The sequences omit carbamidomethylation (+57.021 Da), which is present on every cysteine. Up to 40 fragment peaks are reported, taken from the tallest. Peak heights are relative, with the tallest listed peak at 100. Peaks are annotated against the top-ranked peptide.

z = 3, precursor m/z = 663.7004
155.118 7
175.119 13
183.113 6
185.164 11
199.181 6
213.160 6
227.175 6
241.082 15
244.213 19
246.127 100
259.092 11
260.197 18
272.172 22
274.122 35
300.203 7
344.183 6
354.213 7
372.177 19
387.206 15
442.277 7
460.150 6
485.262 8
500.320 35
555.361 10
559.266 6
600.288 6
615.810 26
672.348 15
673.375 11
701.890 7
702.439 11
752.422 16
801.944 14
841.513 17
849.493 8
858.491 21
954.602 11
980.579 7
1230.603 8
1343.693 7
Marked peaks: int LV-28 185.164; int IL-28 199.181; int LV 213.160; int IL 227.175; a2 246.127; y2 260.197; b2 274.122; b3 387.206; y11^2 673.375; y12^2 701.890; y13^2 752.422; y14^2 801.944; y15-18^2 849.493; y15^2 858.491; y8 980.579
Sequences that fit:
1) CILVTGHDLHDLELLLK (0.90)
Modifications: only the fixed ones
Calculated monoisotopic mass: 1988.0765 Da
Error: +1.5 ppm
Intensity explained: 48%
Protein match: Hydroxylamine reductase, putative (EHI_004600, A0A8U0WP49)
Residues: 233-249
Species: Entamoeba histolytica
Observed mass: 1988.079 Da
Order not shown by the fragments: C1-I2, H7-L9, H10-L15, L16-K17

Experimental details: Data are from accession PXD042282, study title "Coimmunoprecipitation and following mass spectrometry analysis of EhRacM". Source organism: Entamoeba histolytica HM-1:IMSS. The sample: strain: HM-1:IMSS; material: trophozoites; genotype: HA-EhRacM overexpression; treatment: DSP crosslinking; medium: BIS medium; extract: anti-HA co-immunoprecipitation eluate. Proteolytic enzyme: trypsin. Mass spectrometer: Orbitrap Fusion Lumos.